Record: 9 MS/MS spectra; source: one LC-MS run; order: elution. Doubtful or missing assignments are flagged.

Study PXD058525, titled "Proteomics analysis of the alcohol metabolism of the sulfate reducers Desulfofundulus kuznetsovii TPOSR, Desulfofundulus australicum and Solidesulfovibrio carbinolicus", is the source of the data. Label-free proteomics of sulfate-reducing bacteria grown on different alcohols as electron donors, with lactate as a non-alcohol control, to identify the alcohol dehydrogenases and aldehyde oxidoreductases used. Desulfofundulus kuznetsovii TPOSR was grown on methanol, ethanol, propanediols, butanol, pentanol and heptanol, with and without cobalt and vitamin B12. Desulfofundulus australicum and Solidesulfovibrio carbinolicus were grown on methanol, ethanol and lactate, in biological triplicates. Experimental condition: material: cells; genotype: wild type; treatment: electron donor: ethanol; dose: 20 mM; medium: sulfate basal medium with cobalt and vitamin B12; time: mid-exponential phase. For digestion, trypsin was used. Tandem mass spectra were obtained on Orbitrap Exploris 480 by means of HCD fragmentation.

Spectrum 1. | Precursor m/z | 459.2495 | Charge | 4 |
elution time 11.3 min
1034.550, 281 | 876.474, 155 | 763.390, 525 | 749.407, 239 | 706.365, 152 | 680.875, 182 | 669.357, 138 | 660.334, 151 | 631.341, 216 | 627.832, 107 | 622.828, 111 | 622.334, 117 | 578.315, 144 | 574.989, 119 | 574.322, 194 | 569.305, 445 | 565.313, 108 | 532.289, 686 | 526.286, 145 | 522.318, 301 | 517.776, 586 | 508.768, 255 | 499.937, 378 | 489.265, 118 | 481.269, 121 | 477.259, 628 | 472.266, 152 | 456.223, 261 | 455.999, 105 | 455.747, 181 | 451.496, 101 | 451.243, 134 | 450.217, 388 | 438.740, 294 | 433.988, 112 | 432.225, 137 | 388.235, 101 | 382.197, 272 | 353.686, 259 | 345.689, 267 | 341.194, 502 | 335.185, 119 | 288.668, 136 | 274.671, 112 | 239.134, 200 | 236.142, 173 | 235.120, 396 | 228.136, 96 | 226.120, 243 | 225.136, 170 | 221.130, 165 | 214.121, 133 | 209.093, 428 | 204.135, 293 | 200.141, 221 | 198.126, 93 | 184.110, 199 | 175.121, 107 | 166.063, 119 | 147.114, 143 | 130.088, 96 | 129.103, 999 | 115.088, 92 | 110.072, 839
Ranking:
1) GRNVYSKAAAAATNPDVK isolated at M+1 [45%]
2) other [55%]
Marked peaks: y1-H2O at 129.103; y1-NH3 at 130.088; y1 at 147.114; b4^2 at 214.121; b8^2 at 438.740; y13^2 at 622.334; b13-NH3^2 at 622.828; b13^2 at 631.341; b8 at 876.474

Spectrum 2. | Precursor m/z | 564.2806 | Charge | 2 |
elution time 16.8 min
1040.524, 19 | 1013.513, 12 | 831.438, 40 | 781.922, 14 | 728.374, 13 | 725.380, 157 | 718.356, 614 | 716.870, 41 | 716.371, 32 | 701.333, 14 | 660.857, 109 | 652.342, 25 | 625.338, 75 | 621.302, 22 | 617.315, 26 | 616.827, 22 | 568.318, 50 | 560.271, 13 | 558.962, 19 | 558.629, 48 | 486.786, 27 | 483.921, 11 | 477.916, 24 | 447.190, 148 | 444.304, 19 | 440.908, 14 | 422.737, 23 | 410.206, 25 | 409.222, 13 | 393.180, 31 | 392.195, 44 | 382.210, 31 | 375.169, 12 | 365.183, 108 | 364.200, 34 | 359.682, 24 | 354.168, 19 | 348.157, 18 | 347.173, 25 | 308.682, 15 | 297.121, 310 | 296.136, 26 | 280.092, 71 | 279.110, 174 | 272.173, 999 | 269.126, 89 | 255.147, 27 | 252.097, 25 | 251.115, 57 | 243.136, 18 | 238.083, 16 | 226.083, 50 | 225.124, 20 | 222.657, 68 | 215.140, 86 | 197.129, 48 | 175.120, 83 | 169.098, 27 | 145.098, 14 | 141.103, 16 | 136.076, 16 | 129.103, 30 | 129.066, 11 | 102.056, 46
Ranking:
1) N[-17.0265]QAIPAYDPR [55%]
2) NQ[-17.0265]AIPAYDPR [20%]
3) other [25%]
The fragments leave the site open.
Marked peaks (first sequence): imm Y at 136.076; int(PA-CO) at 141.103; int(PA) at 169.098; y1 at 175.120; b2 at 226.083; y2-NH3 at 255.147; a3 at 269.126; y2 at 272.173; b3-H2O at 279.110; b3-NH3 at 280.092; b3 at 297.121; y6^2 at 359.682; a4 at 382.210; b4-H2O at 392.195; b4-NH3 at 393.180; b4 at 410.206; int(PAYD) at 447.190; y5 at 621.302; y6-NH3 at 701.333; y6 at 718.356; y7 at 831.438; y9-NH3 at 1013.513

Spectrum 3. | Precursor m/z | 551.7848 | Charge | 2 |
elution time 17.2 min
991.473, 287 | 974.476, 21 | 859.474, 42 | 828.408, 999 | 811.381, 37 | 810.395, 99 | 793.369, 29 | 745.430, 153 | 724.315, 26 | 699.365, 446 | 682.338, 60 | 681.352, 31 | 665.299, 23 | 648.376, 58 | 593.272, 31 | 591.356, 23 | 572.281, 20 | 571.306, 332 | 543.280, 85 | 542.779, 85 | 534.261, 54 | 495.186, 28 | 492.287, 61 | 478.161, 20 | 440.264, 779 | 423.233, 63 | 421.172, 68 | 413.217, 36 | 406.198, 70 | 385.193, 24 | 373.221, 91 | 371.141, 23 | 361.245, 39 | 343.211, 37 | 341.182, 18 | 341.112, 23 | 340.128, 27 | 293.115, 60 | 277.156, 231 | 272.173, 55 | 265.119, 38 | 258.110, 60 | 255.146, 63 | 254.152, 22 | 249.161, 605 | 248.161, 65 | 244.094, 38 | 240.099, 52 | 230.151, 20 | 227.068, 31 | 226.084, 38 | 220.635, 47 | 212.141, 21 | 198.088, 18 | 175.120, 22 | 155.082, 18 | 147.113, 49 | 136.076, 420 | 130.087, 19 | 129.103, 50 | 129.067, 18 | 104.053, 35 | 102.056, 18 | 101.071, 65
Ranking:
1) QDNPGVMLTK [99%]
Calculated monoisotopic mass: 1101.5488 Da; Precursor error: +5.6 ppm; Bonds covered: 8 of 9; Residues whose order the peaks leave open: Q1-D2
Marked peaks: a1 at 101.071; imm M at 104.053; y1-H2O at 129.103; y1-NH3 at 130.087; y1 at 147.113; b2-H2O at 226.084; b2-NH3 at 227.068; y2-H2O at 230.151; b2 at 244.094; y2 at 248.161; b3-H2O at 340.128; b3-NH3 at 341.112; y3 at 361.245; y7^2 at 373.221; y4 at 492.287; b5-NH3 at 495.186; p-H2O^2 at 542.779; p-H2O^2 13C at 543.280; y5 at 591.356; b6-H2O at 593.272; y6 at 648.376; b7-H2O at 724.315; y7 at 745.430; y8 at 859.474

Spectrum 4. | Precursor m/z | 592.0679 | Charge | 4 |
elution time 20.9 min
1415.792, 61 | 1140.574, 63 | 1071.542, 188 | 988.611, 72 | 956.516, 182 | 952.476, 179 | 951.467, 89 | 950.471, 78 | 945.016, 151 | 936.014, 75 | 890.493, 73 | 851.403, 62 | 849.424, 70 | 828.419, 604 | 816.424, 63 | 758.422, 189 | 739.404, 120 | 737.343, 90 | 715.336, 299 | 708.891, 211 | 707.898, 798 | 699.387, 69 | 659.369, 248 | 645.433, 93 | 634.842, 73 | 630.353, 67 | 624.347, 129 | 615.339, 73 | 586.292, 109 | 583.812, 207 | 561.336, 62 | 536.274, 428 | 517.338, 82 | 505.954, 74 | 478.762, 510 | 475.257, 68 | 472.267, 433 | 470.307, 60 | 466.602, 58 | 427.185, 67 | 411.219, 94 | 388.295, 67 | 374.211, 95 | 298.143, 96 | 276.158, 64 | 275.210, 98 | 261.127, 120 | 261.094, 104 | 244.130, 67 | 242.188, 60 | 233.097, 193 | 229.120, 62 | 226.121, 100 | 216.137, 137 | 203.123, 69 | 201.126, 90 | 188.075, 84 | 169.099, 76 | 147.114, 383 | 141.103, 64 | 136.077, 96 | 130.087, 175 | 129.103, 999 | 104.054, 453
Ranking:
1) MESKPYLTPAEETELKEIKK isolated at M+1 [99%]
Calculated monoisotopic mass: 2363.2294 Da; Bonds covered: 11 of 19; Residues whose order the peaks leave open: M1-E2, S3-K4, P5-L7, A10-E12, T13-L15
Marked peaks: imm M at 104.054; y1-H2O at 129.103; y1-NH3 at 130.087; imm Y at 136.077; int(PA-CO) at 141.103; y1 at 147.114; int(PA) at 169.099; int(SK) at 216.137; a2 at 233.097; int(LK) at 242.188; b2 at 261.094; int(PY) at 261.127; y2 at 275.210; int(PAE) at 298.143; int(PYL) at 374.211; y3 at 388.295; int(PAEE) at 427.185; y12^3 at 472.267; int(PYLT) at 475.257; y13^3 at 505.954; y4 at 517.338; y10-NH3^2 at 615.339; y16^3 at 630.353; y5 at 645.433; y11^2 at 659.369; y12-NH3^2 at 699.387; y12^2 at 707.898; y13^2 at 758.422; b7 at 849.424; b15-H2O^2 at 851.403; y16-H2O^2 at 936.014; y16^2 at 945.016; b8 at 950.471; b8 13C at 951.467; y8 at 988.611

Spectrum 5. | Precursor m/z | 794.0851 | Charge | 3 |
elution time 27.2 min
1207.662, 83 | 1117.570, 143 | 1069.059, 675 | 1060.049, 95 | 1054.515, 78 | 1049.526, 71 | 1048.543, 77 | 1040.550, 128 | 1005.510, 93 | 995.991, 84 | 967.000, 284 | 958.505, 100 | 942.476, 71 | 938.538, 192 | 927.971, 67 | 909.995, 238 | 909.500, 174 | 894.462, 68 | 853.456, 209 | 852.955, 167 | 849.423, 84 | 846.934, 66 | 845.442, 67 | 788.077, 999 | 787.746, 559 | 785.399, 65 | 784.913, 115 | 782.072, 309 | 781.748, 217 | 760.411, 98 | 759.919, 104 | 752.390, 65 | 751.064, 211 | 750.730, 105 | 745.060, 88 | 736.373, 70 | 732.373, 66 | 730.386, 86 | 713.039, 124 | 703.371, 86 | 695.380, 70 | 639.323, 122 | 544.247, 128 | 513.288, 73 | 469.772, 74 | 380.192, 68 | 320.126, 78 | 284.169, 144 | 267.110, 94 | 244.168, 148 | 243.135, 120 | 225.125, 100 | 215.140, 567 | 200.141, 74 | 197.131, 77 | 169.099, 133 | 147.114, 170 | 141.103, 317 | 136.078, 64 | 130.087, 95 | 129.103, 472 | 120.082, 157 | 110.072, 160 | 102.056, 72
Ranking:
1) ELGFDLWLKREDLNHTGAHK isolated at M+1 [99%]
Calculated monoisotopic mass: 2378.2131 Da; Bonds covered: 11 of 19; Residues whose order the peaks leave open: E1-L2, R10-H15, T16-A18
Marked peaks: a1 at 102.056; imm H at 110.072; imm F at 120.082; y1-H2O at 129.103; y1-NH3 at 130.087; y1 at 147.114; a2 at 215.140; b2-H2O at 225.125; b2 at 243.135; y2 at 284.169; int(GFD) at 320.126; y5 at 513.288; b5-H2O at 544.247; y11^2 at 639.323; y12^2 at 703.371; y18^3 at 713.039; y13^2 at 759.919; p-H2O^3 at 787.746; p-NH3^3 at 788.077; y14^2 at 852.955; y14^2 13C at 853.456; y15^2 at 909.500; y15^2 13C at 909.995; y16-NH3^2 at 958.505; y16^2 at 967.000; y17^2 at 1040.550; b18^2 at 1048.543; y18-H2O^2 at 1060.049; y18^2 at 1069.059

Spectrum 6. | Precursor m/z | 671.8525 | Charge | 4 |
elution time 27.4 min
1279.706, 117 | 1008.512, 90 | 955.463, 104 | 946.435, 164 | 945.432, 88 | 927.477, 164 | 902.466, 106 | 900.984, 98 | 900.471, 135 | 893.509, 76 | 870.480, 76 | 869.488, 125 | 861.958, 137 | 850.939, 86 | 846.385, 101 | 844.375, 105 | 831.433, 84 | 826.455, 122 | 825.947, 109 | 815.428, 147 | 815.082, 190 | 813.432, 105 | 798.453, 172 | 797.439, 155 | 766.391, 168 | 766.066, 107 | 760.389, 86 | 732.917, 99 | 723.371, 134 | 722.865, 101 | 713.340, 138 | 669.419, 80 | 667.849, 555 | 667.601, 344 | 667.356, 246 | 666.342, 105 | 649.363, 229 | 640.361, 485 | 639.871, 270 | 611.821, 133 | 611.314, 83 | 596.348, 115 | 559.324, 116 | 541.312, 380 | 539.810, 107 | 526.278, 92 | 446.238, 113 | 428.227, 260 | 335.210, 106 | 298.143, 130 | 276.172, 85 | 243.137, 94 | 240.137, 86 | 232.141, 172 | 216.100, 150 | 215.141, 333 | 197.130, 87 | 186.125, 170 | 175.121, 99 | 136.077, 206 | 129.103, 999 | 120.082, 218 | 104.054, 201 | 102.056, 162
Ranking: unassigned

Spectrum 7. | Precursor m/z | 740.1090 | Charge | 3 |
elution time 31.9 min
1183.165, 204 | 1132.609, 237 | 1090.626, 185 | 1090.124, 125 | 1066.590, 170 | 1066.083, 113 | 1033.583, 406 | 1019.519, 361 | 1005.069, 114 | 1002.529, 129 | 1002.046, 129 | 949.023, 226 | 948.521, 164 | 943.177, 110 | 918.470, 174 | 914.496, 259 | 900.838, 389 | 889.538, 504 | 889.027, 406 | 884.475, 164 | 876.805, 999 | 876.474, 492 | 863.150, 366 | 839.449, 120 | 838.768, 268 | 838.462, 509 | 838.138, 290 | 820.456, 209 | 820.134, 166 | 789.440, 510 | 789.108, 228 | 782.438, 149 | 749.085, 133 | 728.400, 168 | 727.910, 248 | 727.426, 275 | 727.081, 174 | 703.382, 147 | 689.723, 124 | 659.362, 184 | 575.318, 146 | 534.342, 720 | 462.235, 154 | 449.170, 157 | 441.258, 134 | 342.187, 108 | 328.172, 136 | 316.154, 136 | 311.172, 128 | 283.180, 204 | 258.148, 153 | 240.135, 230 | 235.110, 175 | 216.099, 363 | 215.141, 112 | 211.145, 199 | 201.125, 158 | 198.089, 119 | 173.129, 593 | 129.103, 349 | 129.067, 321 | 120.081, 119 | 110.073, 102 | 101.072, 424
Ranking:
1) LPMVPLLPDNKAKLEAVLQK isolated at M+1 [50%]
2) LPMVPLLPDN[+0.9840]KAKLEAVLQK [5%]
3) other [45%]
Either deamidation, or the instrument picked a heavier isotope.
Marked peaks (first sequence): imm Q at 101.072; y1-H2O at 129.103; b2 at 211.145; y2-NH3 at 258.148; b3 at 342.187; b4 at 441.258; y13^2 at 727.426

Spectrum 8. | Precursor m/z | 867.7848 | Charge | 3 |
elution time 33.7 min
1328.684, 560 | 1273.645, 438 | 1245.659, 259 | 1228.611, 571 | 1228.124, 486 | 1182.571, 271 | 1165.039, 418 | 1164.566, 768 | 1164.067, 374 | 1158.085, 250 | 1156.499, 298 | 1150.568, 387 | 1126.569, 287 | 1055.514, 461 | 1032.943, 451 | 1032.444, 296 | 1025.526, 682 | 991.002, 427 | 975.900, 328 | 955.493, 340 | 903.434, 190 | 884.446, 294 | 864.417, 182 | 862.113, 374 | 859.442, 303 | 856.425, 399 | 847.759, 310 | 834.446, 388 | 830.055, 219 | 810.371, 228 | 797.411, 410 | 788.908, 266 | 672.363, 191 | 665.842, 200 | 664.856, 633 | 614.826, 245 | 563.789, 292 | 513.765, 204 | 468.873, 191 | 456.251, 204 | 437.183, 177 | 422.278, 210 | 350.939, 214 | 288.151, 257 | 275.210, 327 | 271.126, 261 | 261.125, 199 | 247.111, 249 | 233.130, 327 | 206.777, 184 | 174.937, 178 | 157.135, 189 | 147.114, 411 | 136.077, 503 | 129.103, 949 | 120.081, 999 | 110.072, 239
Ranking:
1) MRPAGAVNLDTFPYLVPDEAFKK, carrying a sodium ion in place of a proton (+21.982 Da) at an undetermined site [40%]
2) other [60%]
Marked peaks: imm F at 120.081; y1-H2O at 129.103; imm Y at 136.077; y1 at 147.114; int(PY-CO) at 233.130; int(PY) at 261.125; b2-NH3 at 271.126; y2 at 275.210; b2 at 288.151; y3 at 422.278; b11^2 at 563.789; y11^2 at 664.856; y13^2 at 788.908; b8 at 797.411; y7 at 856.425; p-NH3^3 at 862.113; y8 at 955.493; b10 at 1025.526; b11 at 1126.569; b21^2 at 1164.067; b21^2 13C at 1164.566; b22^2 at 1228.124; b12 at 1273.645; y11 at 1328.684

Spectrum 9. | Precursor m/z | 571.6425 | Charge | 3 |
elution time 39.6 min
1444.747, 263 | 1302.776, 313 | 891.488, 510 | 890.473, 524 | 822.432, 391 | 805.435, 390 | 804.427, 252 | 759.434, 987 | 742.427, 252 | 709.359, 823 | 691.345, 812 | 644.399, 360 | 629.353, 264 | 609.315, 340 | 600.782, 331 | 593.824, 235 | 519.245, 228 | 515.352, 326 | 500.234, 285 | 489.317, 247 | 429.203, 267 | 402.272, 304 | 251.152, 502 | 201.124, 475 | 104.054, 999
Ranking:
1) LHIDETLMDELAAIK isolated at M+1 [99%]
Calculated monoisotopic mass: 1710.8862 Da; Bonds covered: 8 of 14; Residues whose order the peaks leave open: L1-H2, I3-T6, A13-K15
Marked peaks: imm M at 104.054; b2 at 251.152; y4 at 402.272; int(DELA) at 429.203; y5 at 515.352; y6 at 644.399; b12^2 at 691.345; b6 at 709.359; y7 at 759.434; b7-H2O at 804.427; b7-H2O 13C at 805.435; b7 at 822.432; y8 at 890.473; y13-NH3 at 1444.747